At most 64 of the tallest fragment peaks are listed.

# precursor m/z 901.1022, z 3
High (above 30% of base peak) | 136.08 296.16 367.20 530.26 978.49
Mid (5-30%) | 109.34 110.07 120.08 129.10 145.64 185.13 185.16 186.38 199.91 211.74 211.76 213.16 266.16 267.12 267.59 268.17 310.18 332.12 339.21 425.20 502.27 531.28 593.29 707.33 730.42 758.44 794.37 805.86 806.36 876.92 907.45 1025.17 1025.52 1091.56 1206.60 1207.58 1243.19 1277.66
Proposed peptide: HKPWADDFLAENADIAISNPADYK (90%)
Elemental formula: C122H177N31O39
Calculated monoisotopic mass: 2700.2820 Da
Intensity explained: 46%
Bonds covered: 10 of 23
Organism: Bacillus subtilis
Order not shown by the fragments: H1-K2, P3-A13, P20-A21, Y23-K24
Peak annotations: imm. H = 110.07; imm. F = 120.08; y1-H2O = 129.10; imm. Y = 136.08; internal LA = 185.13; b2 = 266.16; y2 = 310.18; y3 = 425.20; b4-H2O = 531.28; y5 = 593.29; y6 = 707.33; y7 = 794.37; b14 2+ = 805.86; b14 2+ 13C = 806.36; y8 = 907.45; y9 = 978.49; y10 = 1091.56; y11 = 1206.60

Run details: Derived from Bacillus subtilis subsp. subtilis str. 168. Sample details: strain: 168. Cleaved with trypsin. The mass spectrometer was Q Exactive.